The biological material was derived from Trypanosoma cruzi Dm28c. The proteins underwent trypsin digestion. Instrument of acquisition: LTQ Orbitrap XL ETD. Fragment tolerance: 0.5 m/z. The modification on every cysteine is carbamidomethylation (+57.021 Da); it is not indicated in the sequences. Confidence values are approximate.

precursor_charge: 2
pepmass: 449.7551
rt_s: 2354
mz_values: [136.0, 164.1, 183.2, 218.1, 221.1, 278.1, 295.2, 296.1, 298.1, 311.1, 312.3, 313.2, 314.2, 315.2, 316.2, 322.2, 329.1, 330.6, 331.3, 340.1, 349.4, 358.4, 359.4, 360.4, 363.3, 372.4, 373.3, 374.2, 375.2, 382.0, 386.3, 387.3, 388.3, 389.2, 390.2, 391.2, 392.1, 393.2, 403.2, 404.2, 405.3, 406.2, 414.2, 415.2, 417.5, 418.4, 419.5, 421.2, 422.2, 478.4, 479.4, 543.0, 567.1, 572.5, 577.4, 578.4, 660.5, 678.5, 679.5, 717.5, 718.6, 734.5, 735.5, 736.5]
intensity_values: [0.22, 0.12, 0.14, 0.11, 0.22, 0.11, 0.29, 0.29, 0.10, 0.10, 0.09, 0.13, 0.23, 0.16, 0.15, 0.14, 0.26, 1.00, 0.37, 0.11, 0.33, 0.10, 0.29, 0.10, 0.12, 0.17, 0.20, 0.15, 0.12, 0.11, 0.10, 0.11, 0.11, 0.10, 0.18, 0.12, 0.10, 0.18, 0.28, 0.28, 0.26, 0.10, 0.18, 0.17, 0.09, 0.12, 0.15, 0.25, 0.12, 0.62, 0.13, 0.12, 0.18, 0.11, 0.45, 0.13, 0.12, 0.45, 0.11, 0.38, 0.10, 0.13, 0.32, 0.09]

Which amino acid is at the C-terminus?
That is lysine (K).

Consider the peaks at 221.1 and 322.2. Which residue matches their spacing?
Subtraction gives 101.1, which matches the residue mass of threonine (T) (101.0).

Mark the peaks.
218.1 y2 +AK | 331.3 y3 +L | 478.4 y4 +F | 577.4 y5 +V | 678.5 y6 +T | 735.5 y7 +G | 221.1 b2 +YG | 322.2 b3 +T | 421.2 b4 +V | 660.5 y6-H2O | 403.2 b4-H2O | 734.5 b7-H2O | 479.4 y4 iso1 | 578.4 y5 iso1 | 679.5 y6 iso1 | 736.5 y7 iso1

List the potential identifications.
* YGTVFLAK [99%]

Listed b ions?
b2, b3 and b4.